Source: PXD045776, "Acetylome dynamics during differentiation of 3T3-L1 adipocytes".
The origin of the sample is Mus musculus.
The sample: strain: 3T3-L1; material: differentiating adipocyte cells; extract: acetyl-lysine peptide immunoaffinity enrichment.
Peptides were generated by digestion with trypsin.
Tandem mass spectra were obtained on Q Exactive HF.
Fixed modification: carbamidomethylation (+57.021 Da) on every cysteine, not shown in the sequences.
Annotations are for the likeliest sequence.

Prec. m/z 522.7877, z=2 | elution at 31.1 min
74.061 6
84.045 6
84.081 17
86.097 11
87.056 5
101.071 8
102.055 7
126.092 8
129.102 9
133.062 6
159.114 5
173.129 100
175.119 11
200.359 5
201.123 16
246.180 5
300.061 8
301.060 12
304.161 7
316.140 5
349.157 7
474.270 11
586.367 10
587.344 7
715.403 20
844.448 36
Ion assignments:
* 175.119 = y1
* 304.161 = y2
* 474.270 = y3
* 587.344 = y4
* 715.403 = y6
* 844.448 = y7
* 201.123 = b2
* 74.061 = a1
* 173.129 = a2
* 84.045 = E-H2O immonium
* 86.097 = L/I immonium
* 102.055 = E immonium
* 126.092 = K(ac)-NH3 immonium
Best candidate: TVEGALK(ac)ER
Posterior probability: 99%
Calculated monoisotopic mass: 1043.5611 Da; Error: -0.3 ppm; Bond coverage: 6 of 8; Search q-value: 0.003; Organism: Mus musculus; Order not shown by the fragments: T1-V2, G4-A5